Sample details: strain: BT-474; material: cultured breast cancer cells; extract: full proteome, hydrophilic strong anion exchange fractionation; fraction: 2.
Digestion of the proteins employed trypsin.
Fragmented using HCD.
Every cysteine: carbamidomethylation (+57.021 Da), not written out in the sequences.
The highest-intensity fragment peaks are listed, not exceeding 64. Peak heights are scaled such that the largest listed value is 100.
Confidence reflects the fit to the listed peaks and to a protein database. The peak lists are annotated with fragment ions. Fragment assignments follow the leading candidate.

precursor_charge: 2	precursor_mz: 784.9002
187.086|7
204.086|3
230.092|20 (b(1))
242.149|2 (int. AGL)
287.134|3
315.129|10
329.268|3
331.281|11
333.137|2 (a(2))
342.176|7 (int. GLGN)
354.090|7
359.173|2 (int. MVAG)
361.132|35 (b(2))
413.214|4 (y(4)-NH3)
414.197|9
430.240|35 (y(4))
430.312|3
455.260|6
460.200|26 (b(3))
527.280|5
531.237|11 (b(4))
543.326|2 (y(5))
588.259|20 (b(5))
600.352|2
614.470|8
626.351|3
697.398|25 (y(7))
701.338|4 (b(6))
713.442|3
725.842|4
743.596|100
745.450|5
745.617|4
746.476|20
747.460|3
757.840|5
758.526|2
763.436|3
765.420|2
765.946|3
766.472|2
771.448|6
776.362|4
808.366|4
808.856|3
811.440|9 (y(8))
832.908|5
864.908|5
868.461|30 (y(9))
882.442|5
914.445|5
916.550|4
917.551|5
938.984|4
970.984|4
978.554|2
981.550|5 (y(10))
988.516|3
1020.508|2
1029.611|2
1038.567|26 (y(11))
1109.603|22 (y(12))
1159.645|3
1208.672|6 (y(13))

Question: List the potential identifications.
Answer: (carb)-WMVAGLGNPGLPGTR (prob. 99%)

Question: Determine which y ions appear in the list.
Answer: y4, y5, y7, y8, y9, y10, y11, y12 and y13.

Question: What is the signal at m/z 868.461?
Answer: m/z 868.461 corresponds to y(9), i.e. the last 9 residues (GNPGLPGTR), charge 1+.

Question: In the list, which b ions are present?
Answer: b1, b2, b3, b4, b5 and b6.

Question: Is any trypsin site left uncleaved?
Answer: There are none.